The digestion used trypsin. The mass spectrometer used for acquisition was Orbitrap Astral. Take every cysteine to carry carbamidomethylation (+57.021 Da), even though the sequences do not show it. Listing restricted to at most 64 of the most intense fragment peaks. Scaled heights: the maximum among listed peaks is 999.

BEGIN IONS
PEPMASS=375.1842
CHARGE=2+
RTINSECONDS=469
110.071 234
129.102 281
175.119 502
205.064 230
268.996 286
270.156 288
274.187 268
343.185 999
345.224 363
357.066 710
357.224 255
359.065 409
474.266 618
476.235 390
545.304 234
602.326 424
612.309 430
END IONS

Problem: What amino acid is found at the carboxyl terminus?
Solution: The residue is arginine (R).

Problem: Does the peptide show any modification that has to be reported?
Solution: Yes, the following: oxidation on M1.

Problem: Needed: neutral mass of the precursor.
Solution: Taking the proton mass 1.00728 off the m/z and then multiplying by 2 gives 748.354 Da.

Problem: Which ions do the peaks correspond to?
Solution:
* 175.119 = y1
* 274.187 = y2
* 345.224 = y3
* 474.266 = y4
* 545.304 = y5
* 602.326 = y6
* 205.064 = b2
* 343.185 = parent-CH4SO^2+

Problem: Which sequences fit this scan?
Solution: M(ox)GAEAVR
Match confidence: secure, 99%

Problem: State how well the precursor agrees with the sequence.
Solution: The calculated m/z is 375.1842, so the error is +0.1 ppm.

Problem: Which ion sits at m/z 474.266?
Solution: The signal at m/z 474.266 corresponds to y4, namely the last 4 residues (EAVR), charge 1+.

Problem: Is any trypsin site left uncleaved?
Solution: No, none.